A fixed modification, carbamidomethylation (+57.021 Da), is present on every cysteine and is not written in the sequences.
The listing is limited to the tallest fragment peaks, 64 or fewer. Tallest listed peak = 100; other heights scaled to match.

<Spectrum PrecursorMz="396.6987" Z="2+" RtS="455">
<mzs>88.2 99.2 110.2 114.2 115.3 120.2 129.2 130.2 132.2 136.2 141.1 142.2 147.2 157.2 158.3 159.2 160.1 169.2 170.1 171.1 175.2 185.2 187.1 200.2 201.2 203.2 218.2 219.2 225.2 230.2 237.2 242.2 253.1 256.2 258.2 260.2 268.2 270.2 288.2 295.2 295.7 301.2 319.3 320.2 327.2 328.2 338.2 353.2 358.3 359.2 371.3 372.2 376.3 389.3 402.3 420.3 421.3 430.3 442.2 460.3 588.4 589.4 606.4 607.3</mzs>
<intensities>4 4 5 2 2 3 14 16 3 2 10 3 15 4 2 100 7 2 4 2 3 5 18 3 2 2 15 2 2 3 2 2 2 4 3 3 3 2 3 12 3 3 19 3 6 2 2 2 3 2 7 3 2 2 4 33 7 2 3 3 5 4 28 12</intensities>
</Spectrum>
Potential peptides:
* DAWTTAK - 0.99
Monoisotopic mass: 791.3814 Da; Backbone bonds with an ion: 5 of 6; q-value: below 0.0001; Protein: Small ribosomal subunit protein uS5 (Nmar_0399, A9A596); Location: 208-214; Species: Nitrosopumilus maritimus; Measured neutral mass: 791.383 Da
Assignments: 147.2 (y1), 218.2 (y2), 319.3 (y3), 420.3 (y4), 606.4 (y5), 187.1 (b2), 129.2 (y1-H2O), 130.2 (y1-NH3), 200.2 (y2-H2O), 301.2 (y3-H2O), 402.3 (y4-H2O), 588.4 (y5-H2O), 169.2 (b2-H2O), 88.2 (a1), 421.3 (y4 isotope), 607.3 (y5 isotope)

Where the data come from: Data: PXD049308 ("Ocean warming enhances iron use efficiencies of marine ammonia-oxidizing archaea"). Organism(s): Nitrosopumilus maritimus SCM1. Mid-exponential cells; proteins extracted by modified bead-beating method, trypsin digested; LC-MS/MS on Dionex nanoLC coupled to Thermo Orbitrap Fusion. Sample conditions: strain: SCM1; material: whole cells; medium: trace metal clean medium with 1 mM ammonia. Digestion was done with trypsin. Mass spectrometer: Orbitrap Fusion. Fragment m/z values are accurate only to about 0.5.